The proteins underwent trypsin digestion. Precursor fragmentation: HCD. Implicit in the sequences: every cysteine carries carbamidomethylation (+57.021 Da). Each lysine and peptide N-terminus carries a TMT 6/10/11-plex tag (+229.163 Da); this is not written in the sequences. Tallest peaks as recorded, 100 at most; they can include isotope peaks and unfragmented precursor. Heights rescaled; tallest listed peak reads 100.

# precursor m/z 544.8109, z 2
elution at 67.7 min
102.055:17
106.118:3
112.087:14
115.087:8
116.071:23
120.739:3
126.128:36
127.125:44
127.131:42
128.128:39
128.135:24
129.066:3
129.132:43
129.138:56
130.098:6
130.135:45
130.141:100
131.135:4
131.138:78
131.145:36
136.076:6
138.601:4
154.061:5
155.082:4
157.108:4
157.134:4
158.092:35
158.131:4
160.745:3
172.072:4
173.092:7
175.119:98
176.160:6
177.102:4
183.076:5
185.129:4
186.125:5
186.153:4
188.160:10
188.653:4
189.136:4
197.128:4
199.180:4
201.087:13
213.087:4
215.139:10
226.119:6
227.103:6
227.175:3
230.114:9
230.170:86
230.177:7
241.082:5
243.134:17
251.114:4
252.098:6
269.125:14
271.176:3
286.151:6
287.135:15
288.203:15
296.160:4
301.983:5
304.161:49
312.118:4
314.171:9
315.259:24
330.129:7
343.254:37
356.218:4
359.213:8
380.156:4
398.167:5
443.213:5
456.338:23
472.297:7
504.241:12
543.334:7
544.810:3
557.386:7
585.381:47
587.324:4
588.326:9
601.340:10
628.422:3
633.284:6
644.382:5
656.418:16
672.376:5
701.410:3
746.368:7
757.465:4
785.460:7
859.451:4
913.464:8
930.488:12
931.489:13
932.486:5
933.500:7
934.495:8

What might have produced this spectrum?
LLEAEER
Match probability: 0.95

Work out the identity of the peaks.
- y1, 175.119
- y2, 304.161
- y4, 504.241
- y5, 633.284
- y6, 746.368
- b1, 343.254
- b2, 456.338
- b3, 585.381
- b4, 656.418
- b5, 785.460
- y1-H2O, 157.108
- y1-NH3, 158.092
- y2-H2O, 286.151
- y2-NH3, 287.135
- a1, 315.259
- a3, 557.386
- a4, 628.422
- a5, 757.465
- p 2+, 544.810
- internal EA-CO, 173.092
- internal EA-H2O, 183.076
- internal EA, 201.087
- internal LE-CO, 215.139
- internal LE, 243.134
- internal LEA-H2O, 296.160
- internal EAE-H2O, 312.118
- internal LEA, 314.171
- internal EAE, 330.129
- internal LEAE, 443.213
- Imm-E, 102.055
- Imm-R-NH3, 112.087
- tag ion, 230.170
- reporter, 126.128
- reporter, 127.125
- reporter, 127.131
- reporter, 128.128
- reporter, 128.135
- reporter, 129.132
- reporter, 129.138
- reporter, 130.135
- reporter, 130.141
- reporter, 131.135
- reporter, 131.138
- reporter, 131.145

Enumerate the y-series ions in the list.
y1, y2, y4, y5 and y6.

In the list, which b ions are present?
b1, b2, b3, b4 and b5.

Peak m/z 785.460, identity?
Identity of m/z 785.460: b5 - the first 5 residues (LLEAE), charge 1+.

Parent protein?
FI19710p1 (CG7706-RA, H9ZJL7), residues 236 to 242; the same sequence is also encoded elsewhere (other genes: 2).